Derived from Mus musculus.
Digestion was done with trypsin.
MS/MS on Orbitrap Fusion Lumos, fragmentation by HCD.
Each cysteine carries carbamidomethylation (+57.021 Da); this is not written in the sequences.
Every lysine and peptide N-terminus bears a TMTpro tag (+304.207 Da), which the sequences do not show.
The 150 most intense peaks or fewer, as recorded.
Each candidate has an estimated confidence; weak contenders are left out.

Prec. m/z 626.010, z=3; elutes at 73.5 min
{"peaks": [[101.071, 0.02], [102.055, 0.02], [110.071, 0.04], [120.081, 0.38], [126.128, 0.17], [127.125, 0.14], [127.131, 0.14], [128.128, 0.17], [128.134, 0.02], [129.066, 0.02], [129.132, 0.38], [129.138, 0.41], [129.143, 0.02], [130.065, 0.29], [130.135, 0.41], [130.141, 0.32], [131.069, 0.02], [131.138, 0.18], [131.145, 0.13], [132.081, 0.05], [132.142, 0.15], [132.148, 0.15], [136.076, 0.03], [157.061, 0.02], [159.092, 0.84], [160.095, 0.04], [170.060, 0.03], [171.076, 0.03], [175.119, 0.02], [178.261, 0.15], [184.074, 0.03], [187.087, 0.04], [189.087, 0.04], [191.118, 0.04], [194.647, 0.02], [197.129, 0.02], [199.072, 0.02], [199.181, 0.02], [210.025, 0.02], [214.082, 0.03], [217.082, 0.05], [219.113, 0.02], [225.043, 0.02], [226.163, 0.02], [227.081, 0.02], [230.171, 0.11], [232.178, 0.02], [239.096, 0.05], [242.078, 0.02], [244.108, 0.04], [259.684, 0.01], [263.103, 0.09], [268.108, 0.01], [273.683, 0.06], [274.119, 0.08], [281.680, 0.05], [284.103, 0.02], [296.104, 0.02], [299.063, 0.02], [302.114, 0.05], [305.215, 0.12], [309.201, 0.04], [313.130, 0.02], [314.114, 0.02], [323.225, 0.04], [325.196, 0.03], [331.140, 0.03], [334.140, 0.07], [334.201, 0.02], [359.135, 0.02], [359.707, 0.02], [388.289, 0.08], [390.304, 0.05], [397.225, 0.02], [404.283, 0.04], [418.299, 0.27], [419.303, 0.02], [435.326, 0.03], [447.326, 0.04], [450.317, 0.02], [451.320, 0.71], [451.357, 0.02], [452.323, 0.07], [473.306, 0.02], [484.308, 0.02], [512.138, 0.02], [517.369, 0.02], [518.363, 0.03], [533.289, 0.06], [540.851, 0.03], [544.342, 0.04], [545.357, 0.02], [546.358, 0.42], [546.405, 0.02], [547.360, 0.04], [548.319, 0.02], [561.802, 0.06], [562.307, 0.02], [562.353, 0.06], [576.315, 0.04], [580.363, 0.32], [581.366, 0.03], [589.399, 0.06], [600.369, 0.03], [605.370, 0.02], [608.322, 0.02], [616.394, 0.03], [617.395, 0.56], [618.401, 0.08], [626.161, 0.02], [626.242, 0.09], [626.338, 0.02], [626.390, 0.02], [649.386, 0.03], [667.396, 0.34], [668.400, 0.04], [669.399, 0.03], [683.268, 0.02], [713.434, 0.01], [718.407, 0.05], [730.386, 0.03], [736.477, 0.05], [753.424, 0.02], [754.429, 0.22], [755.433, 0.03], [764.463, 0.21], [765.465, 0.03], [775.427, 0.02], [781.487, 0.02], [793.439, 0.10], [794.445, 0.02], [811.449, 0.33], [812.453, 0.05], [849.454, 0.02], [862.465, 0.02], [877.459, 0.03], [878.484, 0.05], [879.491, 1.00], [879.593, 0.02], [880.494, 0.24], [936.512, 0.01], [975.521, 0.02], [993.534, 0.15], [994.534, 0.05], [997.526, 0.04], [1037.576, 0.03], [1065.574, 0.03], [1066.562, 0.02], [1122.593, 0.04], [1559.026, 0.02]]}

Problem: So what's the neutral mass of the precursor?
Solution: The value is 1875.008 Da, the product of (m/z − 1.00728) and 3.

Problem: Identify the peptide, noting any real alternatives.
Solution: LQAFDWGSSEK
Estimated confidence: 0.99

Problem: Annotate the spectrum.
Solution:
immonium Q: 101.071
immonium E: 102.055
immonium F: 120.081
reporter: 126.128
reporter: 127.125
reporter: 127.131
reporter: 128.128
reporter: 128.134
reporter: 129.132
reporter: 129.138
reporter: 129.143
reporter: 130.135
reporter: 130.141
reporter: 131.138
reporter: 131.145
reporter: 132.142
reporter: 132.148
immonium W: 159.092
immonium W M+1: 160.095
SE-CO internal: 189.087
AF-CO internal: 191.118
SE-H2O internal: 199.072
SE internal: 217.082
AF internal: 219.113
y1^2: 226.163
WG internal: 244.108
FD internal: 263.103
DW-CO internal: 274.119
y2-H2O^2: 281.680
DW internal: 302.114
intact tag: 305.215
WGS-H2O internal: 313.130
y3-H2O^2: 325.196
WGS internal: 331.140
AFD internal: 334.140
y3^2: 334.201
DWG internal: 359.135
a1: 390.304
y5-H2O^2: 397.225
b1: 418.299
b1 M+1: 419.303
y1: 451.320
y1 M+1: 452.323
a2: 518.363
b2: 546.358
b2 M+1: 547.360
y2-H2O: 562.353
y2: 580.363
y2 M+1: 581.366
a3: 589.399
b3-NH3: 600.369
b3: 617.395
b3 M+1: 618.401
y3-H2O: 649.386
y3: 667.396
y3 M+1: 668.400
y3 M+2: 669.399
y4: 754.429
y4 M+1: 755.433
b4: 764.463
b4 M+1: 765.465
y5-H2O: 793.439
y5-H2O M+1: 794.445
y5: 811.449
y5 M+1: 812.453
b5-NH3: 862.465
b5: 879.491
b5 M+1: 880.494
y6: 997.526
a6: 1037.576
b6: 1065.574
b7: 1122.593

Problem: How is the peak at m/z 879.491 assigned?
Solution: m/z 879.491 is identified as b5, representing the first 5 residues (LQAFD), charge 1+.

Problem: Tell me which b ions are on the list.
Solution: b1, b2, b3, b4, b5, b6 and b7.

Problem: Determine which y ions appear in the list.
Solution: y1, y2, y3, y4, y5 and y6.